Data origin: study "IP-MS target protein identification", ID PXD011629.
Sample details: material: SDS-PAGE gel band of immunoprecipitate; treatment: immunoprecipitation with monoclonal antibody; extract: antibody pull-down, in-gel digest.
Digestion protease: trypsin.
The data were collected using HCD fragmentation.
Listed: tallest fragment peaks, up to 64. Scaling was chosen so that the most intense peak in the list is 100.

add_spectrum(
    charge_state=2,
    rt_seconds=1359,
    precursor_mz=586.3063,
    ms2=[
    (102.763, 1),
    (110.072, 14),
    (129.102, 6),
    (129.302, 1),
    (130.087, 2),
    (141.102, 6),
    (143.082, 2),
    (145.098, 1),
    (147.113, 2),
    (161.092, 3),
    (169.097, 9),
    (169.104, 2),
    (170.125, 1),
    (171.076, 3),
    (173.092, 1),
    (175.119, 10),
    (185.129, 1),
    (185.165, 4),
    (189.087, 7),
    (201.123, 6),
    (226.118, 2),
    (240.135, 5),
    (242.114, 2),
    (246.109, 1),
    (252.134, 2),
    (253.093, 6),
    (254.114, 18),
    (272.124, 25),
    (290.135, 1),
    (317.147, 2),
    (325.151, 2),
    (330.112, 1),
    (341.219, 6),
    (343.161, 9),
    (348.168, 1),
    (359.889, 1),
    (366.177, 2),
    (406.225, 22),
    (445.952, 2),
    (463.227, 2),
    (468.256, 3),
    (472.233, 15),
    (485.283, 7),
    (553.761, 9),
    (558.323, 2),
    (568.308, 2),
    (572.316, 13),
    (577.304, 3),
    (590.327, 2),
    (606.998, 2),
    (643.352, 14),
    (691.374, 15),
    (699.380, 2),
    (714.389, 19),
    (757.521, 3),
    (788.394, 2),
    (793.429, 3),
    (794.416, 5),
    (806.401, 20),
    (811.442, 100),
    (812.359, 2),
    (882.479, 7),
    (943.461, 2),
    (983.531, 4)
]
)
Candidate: TSTAPAASPNVR
How sure: 0.99
Mods: none | Calculated mass: 1170.5993 Da | Error: -1.1 ppm | Matched intensity: 63% | Cleavages seen: 8 of 11 | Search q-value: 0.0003 | Protein: Pyruvate carboxylase, mitochondrial (PC, P11498) | Protein positions: 19-30 | Protein's organism: Homo sapiens | Order taken from the database: T1-S2, P9-V11
Assignments: 175.119 y1, 485.283 y4, 572.316 y5, 643.352 y6, 714.389 y7, 811.442 y8, 406.225 y8^2, 882.479 y9, 983.531 y10, 189.087 b2, 290.135 b3, 468.256 y4-NH3, 793.429 y8-H2O, 794.416 y8-NH3, 171.076 b2-H2O, 272.124 b3-H2O, 343.161 b4-H2O, 161.092 a2, 577.304 prec-H2O^2, 141.102 AP-CO internal, 143.082 AA internal, 145.098 TA-CO internal, 169.097 AP internal, 173.092 TA internal, 240.135 APA internal